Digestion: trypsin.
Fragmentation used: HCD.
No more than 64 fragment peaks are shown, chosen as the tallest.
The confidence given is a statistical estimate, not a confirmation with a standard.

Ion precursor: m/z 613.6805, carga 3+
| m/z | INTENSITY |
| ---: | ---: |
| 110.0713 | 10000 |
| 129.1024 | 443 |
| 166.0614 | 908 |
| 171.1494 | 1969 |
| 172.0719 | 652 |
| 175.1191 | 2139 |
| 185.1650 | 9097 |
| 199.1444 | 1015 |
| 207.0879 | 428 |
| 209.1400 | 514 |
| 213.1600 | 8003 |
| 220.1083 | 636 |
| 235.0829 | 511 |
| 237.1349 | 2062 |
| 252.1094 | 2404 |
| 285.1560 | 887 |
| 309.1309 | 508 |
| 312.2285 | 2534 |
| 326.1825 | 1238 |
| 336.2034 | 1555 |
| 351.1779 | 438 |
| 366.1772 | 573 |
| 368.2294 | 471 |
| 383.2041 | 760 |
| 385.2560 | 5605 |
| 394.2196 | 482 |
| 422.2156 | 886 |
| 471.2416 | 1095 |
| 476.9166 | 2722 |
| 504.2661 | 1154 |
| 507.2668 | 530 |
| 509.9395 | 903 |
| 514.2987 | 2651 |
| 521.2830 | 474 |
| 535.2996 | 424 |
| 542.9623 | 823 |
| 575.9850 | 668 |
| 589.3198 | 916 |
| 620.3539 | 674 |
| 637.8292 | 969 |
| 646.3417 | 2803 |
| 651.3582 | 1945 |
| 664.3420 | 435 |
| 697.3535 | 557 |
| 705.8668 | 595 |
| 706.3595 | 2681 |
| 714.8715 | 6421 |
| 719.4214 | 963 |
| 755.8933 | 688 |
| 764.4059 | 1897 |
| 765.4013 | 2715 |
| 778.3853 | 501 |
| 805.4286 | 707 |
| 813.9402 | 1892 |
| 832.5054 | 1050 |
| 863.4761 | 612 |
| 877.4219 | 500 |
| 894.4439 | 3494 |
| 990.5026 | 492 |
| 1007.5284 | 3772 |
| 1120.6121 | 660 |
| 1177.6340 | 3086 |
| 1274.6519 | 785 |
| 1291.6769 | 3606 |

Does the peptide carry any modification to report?
Modifications to report: none.

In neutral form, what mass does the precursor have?
Evaluating 3 × (m/z − 1.00728) gives 1838.020 Da.

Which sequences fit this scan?
IVVVHNGIIENHEPLR
Assignment confidence: very strong
Also possible: nothing close

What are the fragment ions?
immonium H: 110.0713
internal-VV-CO: 171.1494
internal-NG: 172.0719
y1: 175.1191
a2: 185.1650
internal-VV: 199.1444
internal-VH-CO: 209.1400
b2: 213.1600
internal-VH: 237.1349
internal-HN: 252.1094
internal-NGI: 285.1560
internal-HNG: 309.1309
b3: 312.2285
y5++: 326.1825
internal-VVH: 336.2034
internal-VHN: 351.1779
y3-NH3: 368.2294
y6++: 383.2041
y3: 385.2560
internal-HNGI: 422.2156
y8++: 504.2661
y13+++: 509.9395
y4: 514.2987
y14+++: 542.9623
y15+++: 575.9850
y10++: 589.3198
y11-NH3++: 637.8292
y11++: 646.3417
y5: 651.3582
y12-H2O++: 705.8668
y12-NH3++: 706.3595
y12++: 714.8715
b7: 719.4214
y13-NH3++: 755.8933
y13++: 764.4059
y6: 765.4013
y14-NH3++: 805.4286
y14++: 813.9402
b8: 832.5054
y15++: 863.4761
y7-NH3: 877.4219
y7: 894.4439
y8-NH3: 990.5026
y8: 1007.5284
y9: 1120.6121
y10: 1177.6340
y11-NH3: 1274.6519
y11: 1291.6769